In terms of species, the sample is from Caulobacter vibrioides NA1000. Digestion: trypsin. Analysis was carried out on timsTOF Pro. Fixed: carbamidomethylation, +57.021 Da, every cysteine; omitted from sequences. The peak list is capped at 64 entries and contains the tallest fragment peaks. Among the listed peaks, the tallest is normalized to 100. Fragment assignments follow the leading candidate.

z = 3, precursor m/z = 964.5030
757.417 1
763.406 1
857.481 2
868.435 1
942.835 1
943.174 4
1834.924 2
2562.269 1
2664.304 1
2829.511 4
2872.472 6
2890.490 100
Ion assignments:
- 757.42: b15 2+
- 763.41: y7
- 857.48: b8
- 868.44: y17 2+
- 942.84: prec-CH4SO 3+
- 943.17: prec-CH4SO 3+ isotope
- 1834.92: y18
- 2562.27: y25
- 2890.49: prec
Plausible peptides:
#1 KVTTNAEIAQVGTISANGDKEVGEM(+15.99)IAK with an M+1 precursor | 60%
#2 something unlisted | 40%
Precursor neutral mass: 2890.487 Da (M+1 peak)